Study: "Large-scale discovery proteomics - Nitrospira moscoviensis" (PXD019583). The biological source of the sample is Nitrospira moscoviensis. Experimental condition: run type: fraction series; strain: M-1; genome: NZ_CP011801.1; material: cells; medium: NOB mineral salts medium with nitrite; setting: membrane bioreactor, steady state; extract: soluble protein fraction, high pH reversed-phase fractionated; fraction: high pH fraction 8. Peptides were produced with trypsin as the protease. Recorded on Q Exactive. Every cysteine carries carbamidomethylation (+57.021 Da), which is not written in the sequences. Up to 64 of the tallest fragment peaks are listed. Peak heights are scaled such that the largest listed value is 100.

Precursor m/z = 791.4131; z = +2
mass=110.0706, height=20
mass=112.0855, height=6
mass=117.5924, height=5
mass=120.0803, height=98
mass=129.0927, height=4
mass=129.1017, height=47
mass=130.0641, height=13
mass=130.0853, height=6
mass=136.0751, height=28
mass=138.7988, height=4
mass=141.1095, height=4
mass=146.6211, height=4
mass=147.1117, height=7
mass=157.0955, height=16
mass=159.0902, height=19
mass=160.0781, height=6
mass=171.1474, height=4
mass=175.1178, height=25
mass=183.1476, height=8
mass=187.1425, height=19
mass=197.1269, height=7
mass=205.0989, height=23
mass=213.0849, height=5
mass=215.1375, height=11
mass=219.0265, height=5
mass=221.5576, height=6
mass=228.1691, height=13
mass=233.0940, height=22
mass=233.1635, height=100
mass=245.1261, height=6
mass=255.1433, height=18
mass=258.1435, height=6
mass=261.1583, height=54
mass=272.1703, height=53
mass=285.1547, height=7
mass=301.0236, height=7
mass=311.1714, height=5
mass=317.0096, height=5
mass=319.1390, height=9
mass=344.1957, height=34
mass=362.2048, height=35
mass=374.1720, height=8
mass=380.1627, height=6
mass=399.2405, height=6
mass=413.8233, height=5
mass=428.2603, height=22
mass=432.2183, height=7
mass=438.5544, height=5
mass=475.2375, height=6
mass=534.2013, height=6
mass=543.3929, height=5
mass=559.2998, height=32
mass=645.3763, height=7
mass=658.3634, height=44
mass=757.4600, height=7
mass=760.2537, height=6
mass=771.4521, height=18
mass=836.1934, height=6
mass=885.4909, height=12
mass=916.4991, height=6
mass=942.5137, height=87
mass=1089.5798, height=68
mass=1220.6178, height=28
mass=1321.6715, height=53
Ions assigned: y1 at 175.1178, y2 at 272.1703, y4 at 428.2603, y5 at 559.2998, y6 at 658.3634, y7 at 771.4521, y8 at 885.4909, y9 at 942.5137, y10 at 1089.5798, y11 at 1220.6178, y12 at 1321.6715, b2 at 261.1583, b3 at 362.2048, y2-17 at 255.1433, b3-18 at 344.1957, b4-18 at 475.2375, a2 at 233.1635, int. GV-28 at 129.1017, int. GV at 157.0955, int. IT-28 at 187.1425, int. VP at 197.1269, int. TM-28 at 205.0989, int. IT at 215.1375, int. TM at 233.0940, int. GNI at 285.1547, int. FGN at 319.1390, int. TMF at 380.1627, int. FGNI at 432.2183, imm. R-17 at 112.0855, imm. F at 120.0803
Suggested sequence: FITMFGNIVMGVPR - confident, 99%
Formula: C73H116N18O17S2
Theoretical neutral mass: 1580.8207 Da
Backbone bonds with an ion: 11 of 13
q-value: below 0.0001
Taxon: Nitrospira moscoviensis
Neutral mass: 1580.812 Da
Residues whose order the peaks leave open: F1-I2, G11-V12